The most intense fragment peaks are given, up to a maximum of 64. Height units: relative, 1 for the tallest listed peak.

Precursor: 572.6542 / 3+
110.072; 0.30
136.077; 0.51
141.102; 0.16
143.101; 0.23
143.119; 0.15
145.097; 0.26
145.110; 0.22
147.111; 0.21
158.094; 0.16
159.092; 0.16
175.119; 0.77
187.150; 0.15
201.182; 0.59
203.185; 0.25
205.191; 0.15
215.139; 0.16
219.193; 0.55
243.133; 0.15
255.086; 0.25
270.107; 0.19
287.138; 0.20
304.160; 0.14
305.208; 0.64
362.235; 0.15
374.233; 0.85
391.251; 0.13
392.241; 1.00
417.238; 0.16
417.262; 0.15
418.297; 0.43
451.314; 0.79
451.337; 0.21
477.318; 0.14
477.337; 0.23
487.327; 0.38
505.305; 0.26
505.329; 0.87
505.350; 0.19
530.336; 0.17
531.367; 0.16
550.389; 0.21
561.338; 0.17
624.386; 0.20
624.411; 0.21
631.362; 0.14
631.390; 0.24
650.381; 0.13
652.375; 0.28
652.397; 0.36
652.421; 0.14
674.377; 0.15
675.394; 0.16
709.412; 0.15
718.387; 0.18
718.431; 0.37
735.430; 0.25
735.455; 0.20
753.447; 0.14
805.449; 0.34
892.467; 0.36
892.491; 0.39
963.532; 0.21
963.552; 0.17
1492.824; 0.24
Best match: [+304.2054]-SLFTASSSTLLER
Assignment confidence: 0.99
Other possibilities: -
Modified residues: an iTRAQ 8-plex tag on the N-terminus; Calculated monoisotopic mass: 1714.9408 Da; From protein: Phytochrome (phyB, A0A109NWZ2); Position in protein: 161-173; Taxon: Arachis hypogaea; Order not shown by the fragments: none
Annotation: y1 = 175.119; y2 = 304.160; y3 = 417.238; y4 = 530.336; y5 = 631.390; y7 = 805.449; y8 = 892.467; b1 = 392.241; b2 = 505.329; b3 = 652.397; b4 = 753.447; y1-NH3 = 158.094; y2-NH3 = 287.138; b2-H2O = 487.327; b4-H2O = 735.430; a2 = 477.337; a3 = 624.411

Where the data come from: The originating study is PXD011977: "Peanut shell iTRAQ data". organism=Arachis hypogaea. Sample details: run type: fraction series; material: shell; extract: high-pH reversed-phase peptide fraction; itraq channels: mixed treatment conditions. Cleavage enzyme: trypsin. Spectra from TripleTOF 5600.